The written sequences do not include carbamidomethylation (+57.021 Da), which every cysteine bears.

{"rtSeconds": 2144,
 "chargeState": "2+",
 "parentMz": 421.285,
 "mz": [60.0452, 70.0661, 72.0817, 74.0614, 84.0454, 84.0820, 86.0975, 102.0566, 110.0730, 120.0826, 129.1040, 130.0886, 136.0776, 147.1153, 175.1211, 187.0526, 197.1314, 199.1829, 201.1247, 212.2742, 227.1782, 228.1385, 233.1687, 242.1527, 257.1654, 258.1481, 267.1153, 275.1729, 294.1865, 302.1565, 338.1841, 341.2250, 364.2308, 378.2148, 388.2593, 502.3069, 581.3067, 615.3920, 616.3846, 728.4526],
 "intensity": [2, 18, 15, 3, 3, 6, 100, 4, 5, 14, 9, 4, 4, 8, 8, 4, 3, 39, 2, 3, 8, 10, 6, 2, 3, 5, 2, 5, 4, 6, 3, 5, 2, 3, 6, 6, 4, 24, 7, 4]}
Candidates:
1) LILNLQK: near certain, 98%
Formula: C39H72N10O10
Theoretical neutral mass: 840.5433 Da
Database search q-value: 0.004
Species: Homo sapiens
Precursor neutral mass: 840.555 Da
Cleavage: one end was not made by the enzyme
Identified fragments:
84.0454  imm(Q-NH3)
84.0820  imm(K-NH3)
86.0975  imm(L/I)
129.1040  y1-H2O
130.0886  y1-NH3
147.1153  y1
199.1829  a2
227.1782  b2
228.1385  internal-LN
242.1527  internal-LQ
257.1654  y2-H2O
258.1481  y2-NH3
275.1729  y2
341.2250  internal-ILN
388.2593  y3
502.3069  y4
615.3920  y5

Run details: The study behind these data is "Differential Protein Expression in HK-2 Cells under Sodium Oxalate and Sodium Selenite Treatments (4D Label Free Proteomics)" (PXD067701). Species of origin: Homo sapiens. Experimental condition: strain: HK-2; material: cells; treatment: sodium oxalate. The peptides result from digestion with trypsin. The fragmentation method was HCD, and the measurements were made on Q Exactive.